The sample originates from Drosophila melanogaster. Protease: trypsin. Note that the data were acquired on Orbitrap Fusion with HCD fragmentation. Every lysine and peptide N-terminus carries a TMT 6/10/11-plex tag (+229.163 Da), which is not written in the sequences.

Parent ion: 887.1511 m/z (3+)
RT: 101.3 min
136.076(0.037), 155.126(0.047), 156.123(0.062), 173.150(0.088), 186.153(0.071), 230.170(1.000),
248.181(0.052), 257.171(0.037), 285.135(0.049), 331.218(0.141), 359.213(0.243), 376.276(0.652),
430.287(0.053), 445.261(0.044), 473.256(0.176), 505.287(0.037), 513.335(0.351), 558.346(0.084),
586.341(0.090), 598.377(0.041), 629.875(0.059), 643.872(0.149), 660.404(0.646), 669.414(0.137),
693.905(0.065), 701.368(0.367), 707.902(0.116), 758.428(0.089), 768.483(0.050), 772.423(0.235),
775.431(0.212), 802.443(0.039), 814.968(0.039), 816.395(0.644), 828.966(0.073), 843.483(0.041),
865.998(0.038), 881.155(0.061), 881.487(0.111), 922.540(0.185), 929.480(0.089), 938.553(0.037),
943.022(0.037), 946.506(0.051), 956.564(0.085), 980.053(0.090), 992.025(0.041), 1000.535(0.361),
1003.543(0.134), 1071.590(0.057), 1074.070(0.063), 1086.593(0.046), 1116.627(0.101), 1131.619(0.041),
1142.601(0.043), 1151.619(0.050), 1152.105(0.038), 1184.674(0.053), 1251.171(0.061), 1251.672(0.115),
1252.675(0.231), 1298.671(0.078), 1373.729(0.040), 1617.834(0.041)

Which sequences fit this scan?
{"ENLDDLKQELDIDFHK": "strong"}

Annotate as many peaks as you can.
376.276 → y1
513.335 → y2
257.171 → y2++
660.404 → y3
775.431 → y4
1003.543 → y6
1116.627 → y7
1373.729 → y9
865.998 → y10++
922.540 → y11++
980.053 → y12++
359.213 → b1
473.256 → b2
586.341 → b3
701.368 → b4
816.395 → b5
929.480 → b6
643.872 → b7++
707.902 → b8++
772.423 → b9++
828.966 → b10++
943.022 → b12++
1000.535 → b13++
1074.070 → b14++
1142.601 → b15++
992.025 → b13-NH3++
331.218 → a1
445.261 → a2
558.346 → a3
881.155 → precursor-H2O+++
881.487 → precursor-NH3+++
285.135 → internal-FH
230.170 → whole tag

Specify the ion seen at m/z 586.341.
You are looking at b3 at m/z 586.341, which corresponds to the first 3 residues (ENL), charge 1+.

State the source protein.
Sodium/potassium-transporting ATPase subunit alpha (Atpalpha, P13607), residues 48 to 63 (shared; other genes: 4).

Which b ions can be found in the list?
b1, b2, b3, b4, b5, b6, b7, b8, b9, b10, b12, b13, b14 and b15.

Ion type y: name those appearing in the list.
y1, y2, y3, y4, y6, y7, y9, y10, y11 and y12.